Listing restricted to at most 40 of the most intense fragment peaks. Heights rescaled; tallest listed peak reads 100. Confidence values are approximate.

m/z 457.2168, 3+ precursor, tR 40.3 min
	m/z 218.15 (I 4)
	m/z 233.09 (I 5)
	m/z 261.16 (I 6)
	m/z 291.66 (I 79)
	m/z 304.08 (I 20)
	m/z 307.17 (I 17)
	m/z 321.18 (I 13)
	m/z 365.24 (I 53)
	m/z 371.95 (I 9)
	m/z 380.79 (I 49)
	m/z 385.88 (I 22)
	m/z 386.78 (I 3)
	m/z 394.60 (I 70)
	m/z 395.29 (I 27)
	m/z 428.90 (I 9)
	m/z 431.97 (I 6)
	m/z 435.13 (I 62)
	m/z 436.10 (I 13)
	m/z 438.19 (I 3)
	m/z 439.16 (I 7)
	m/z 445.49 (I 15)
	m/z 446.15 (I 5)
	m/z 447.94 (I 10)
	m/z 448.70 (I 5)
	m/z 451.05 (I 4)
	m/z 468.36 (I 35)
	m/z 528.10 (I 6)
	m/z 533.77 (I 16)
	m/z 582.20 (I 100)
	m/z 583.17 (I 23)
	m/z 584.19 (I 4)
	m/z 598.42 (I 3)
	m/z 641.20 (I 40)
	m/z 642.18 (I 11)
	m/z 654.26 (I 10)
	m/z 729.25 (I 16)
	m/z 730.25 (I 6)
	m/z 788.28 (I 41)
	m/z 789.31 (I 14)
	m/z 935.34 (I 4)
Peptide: FHQDLFFMER
Conf.: 99%
Formula: C64H88N16O16S
Backbone bonds with an ion: 6 of 9
Neutral mass: 1368.629 Da
Labelled peaks:
y3 2+: 218.15
y4 2+: 291.66
y2: 304.08
b5 2+: 321.18
y5 2+: 365.24
b6-H2O 2+: 385.88
b6 2+: 394.60
y3: 435.13
y3 isotope: 436.10
b7 2+: 468.36
b4: 528.10
b8 2+: 533.77
y4: 582.20
y4 isotope: 583.17
b9 2+: 598.42
b5: 641.20
b5 isotope: 642.18
y5: 729.25
y5 isotope: 730.25
b6: 788.28
b6 isotope: 789.31
b7: 935.34

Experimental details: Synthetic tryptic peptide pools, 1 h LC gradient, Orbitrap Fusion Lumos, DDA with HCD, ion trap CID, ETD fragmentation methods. Conditions of this sample: run type: standard; material: synthetic tryptic peptide pool. Which fragmentation method? CID. Fragments were measured at unit resolution, so match them within 0.5 m/z. The peptides are synthetic standards.